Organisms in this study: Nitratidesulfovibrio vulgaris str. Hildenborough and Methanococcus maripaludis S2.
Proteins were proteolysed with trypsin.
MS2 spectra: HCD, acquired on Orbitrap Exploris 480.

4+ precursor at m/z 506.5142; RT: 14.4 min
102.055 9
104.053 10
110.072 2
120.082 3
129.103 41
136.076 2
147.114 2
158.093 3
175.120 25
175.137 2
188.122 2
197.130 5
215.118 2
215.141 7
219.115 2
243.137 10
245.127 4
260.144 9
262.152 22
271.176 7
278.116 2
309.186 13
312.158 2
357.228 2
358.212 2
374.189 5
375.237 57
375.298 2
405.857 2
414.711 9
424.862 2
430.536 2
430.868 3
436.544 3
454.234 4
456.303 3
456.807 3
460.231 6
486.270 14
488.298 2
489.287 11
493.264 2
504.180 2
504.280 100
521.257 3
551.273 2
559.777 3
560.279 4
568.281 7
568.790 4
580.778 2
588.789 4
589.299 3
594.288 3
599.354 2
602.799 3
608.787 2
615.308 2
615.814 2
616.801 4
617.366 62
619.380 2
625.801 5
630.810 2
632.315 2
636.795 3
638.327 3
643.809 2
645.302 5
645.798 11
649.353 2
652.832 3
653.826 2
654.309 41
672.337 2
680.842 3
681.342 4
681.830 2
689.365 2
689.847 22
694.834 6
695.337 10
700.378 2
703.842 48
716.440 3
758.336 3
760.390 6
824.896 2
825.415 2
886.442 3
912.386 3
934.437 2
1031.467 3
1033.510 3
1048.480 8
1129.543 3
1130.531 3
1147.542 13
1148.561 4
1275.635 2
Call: MKNFKKDENDGVIEISR
Est. probability: 95%
Calculated mass: 2022.0204 Da; Mass error: +3.6 ppm; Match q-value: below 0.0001; Protein: Tungsten containing formylmethanofuran dehydrogenase, subunit F (fwdF, Q6LXV1); Position in protein: 1-17; Organism: Methanococcus maripaludis; Measured neutral mass: 2022.028 Da; Residues whose order the peaks leave open: M1-K2, K6-N9
Matched peaks:
504.28 → y4
617.37 → y5
375.24 → y3
703.84 → b12++
654.31 → b11++
175.12 → y1
262.15 → y2
486.27 → y4-H2O
309.19 → y5++
645.80 → b11-NH3++
695.34 → b12-NH3++
104.05 → imm M
243.14 → internal IE
260.14 → b2
102.06 → imm E
568.28 → b9++
215.14 → internal IE-CO
760.39 → b13++
694.83 → b12-H2O++
374.19 → b3
645.30 → b11-H2O++
625.80 → b10++
245.13 → y2-NH3
560.28 → b9-NH3++ isotope
436.54 → b11+++
158.09 → y1-NH3
716.44 → y6
120.08 → imm F
521.26 → b4
559.78 → b9-NH3++
649.35 → b5
599.35 → y5-H2O
493.26 → a4
188.12 → y3++
357.23 → y3-H2O
358.21 → y3-NH3